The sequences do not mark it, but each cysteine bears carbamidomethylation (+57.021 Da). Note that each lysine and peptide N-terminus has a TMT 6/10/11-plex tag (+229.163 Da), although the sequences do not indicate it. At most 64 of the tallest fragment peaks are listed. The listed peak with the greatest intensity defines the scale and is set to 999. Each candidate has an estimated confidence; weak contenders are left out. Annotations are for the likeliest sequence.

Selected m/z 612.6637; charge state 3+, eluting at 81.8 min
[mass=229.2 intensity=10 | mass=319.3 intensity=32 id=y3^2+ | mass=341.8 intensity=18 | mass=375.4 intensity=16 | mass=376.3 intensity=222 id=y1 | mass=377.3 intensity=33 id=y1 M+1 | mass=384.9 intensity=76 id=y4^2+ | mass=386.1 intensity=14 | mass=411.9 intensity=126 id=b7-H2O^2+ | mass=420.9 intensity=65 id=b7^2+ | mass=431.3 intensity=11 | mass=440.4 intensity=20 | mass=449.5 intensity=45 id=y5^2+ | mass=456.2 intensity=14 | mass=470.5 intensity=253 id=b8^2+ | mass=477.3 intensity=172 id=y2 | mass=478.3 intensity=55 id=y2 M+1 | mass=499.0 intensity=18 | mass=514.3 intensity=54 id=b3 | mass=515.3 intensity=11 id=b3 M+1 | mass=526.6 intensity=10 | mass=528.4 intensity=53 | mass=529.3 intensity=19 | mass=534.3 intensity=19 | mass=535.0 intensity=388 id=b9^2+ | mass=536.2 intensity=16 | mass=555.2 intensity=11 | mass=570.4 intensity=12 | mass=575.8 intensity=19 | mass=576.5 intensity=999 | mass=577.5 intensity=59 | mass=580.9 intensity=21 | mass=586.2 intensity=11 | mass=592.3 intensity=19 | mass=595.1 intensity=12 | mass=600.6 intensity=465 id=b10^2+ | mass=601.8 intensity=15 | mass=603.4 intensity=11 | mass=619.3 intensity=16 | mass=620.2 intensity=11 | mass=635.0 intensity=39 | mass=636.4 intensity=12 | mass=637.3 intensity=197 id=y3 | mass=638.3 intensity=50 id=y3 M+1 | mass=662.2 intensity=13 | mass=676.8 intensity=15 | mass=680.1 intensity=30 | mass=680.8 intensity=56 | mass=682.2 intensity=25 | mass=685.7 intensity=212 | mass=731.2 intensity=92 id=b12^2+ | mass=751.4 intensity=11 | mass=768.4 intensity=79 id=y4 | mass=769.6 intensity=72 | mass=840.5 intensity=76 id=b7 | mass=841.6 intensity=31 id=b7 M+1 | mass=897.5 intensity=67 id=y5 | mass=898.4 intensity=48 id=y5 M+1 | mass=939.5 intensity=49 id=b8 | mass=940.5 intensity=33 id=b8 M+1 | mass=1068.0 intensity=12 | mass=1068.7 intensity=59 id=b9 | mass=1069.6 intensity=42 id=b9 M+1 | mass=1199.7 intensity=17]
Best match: VGQPASAVEMCTK
Match probability: 99%
Chemical formula: C72[13C]8H136N18[15N]2O24S2
Theoretical neutral mass: 1834.9687 Da
Precursor mass error: +0.3 ppm
Share of listed intensity explained: 59%
Protein: peptidylprolyl isomerase (PAPYR_3706, A0ABQ8UNC5)
Position in protein: 189-201
Taxon: Paratrimastix pyriformis
Observed mass: 1834.969 Da

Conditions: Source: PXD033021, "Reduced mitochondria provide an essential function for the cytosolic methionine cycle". The sample was obtained from Paratrimastix pyriformis. Recorded for this sample: material: cells; tmt channels: differential centrifugation subcellular fractions (LOPIT). Proteolysis was carried out with trypsin. MS/MS on Orbitrap Fusion, fragmentation by CID. Expect fragment mass errors of up to 0.5 m/z.